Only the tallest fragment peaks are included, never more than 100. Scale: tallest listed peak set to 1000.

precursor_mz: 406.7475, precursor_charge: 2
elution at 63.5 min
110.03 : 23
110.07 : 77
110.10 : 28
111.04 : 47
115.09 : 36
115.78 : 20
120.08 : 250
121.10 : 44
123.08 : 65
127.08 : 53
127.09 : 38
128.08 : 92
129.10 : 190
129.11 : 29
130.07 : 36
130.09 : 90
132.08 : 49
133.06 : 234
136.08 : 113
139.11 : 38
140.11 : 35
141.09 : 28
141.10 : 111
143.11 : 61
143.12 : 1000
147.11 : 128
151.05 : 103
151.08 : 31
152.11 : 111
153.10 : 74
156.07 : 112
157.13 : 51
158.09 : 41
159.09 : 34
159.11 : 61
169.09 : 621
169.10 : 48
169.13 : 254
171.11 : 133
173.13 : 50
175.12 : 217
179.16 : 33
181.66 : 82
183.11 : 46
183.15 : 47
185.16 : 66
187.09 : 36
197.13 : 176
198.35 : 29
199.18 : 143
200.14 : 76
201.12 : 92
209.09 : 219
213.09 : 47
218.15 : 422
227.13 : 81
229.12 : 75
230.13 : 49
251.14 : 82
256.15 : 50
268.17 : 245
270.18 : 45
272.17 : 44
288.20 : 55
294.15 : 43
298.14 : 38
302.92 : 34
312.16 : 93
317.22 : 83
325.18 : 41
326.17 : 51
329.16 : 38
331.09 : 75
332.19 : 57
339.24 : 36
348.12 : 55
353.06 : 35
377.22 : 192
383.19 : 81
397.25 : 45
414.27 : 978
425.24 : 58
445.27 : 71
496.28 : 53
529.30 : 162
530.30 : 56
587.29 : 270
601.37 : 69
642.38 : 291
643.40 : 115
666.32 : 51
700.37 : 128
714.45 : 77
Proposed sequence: GLLDPVAK 0.99
Chemical formula: C37H65N9O11
Theoretical neutral mass: 811.4804 Da
Precursor error: +0.1 ppm
From protein: Tetracyclin repressor-like C-terminal domain-containing protein (Rv0258c, P95215)
Location: 10-17
Taxon: Mycobacterium tuberculosis
Observed mass: 811.480 Da
Annotated peaks: 143.12 a2; 414.27 y4; 218.15 y2; 642.38 y6; 268.17 PVA internal; 129.10 y1-H2O; 529.30 y5; 171.11 b2; 147.11 y1; 312.16 DPV internal; 201.12 y2-NH3; 130.09 y1-NH3; 317.22 y3; 383.19 DPVA internal; 200.14 y2-H2O; 153.10 b2-H2O; 425.24 LDPV internal; 496.28 b5; 326.17 LDP internal; 256.15 y5-H2O++; 397.25 y4-NH3

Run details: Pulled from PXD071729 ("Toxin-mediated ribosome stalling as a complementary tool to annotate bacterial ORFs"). In terms of species, the sample is from Mycobacterium tuberculosis H37Rv. The peptides come from proteins digested with trypsin. Mass spectrometer used: Orbitrap Eclipse.